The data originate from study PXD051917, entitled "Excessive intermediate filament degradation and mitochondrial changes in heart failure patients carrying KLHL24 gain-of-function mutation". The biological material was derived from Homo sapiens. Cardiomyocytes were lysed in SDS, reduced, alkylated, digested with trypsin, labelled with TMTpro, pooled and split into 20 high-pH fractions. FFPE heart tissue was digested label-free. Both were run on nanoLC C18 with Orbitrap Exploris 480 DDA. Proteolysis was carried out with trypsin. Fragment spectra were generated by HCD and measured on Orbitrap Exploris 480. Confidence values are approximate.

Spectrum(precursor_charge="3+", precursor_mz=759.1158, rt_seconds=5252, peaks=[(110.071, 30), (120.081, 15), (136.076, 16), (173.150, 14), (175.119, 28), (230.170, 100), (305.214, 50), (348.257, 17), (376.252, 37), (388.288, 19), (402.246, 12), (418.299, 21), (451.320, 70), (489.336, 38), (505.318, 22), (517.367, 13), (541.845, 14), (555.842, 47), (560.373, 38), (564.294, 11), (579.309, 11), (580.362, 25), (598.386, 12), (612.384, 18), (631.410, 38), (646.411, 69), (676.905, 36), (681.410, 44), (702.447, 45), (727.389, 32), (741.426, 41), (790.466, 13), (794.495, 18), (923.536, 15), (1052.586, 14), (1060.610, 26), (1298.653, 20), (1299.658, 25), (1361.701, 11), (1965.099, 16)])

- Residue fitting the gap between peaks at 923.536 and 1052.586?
  The residue matching the gap of 129.050 is glutamate (E), residue mass 129.043.

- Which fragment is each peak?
  m/z 451.320: y(1)
m/z 580.362: y(2)
m/z 681.410: y(3)
m/z 794.495: y(4)
m/z 923.536: y(5)
m/z 1052.586: y(6)
m/z 505.318: b(5)++
m/z 555.842: b(6)++
m/z 612.384: b(7)++
m/z 676.905: b(8)++
m/z 741.426: b(9)++
m/z 305.214: cleaved tag

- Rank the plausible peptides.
  [TMTpro]-K[TMTpro]SGGATIEELTEK[TMTpro] (very high)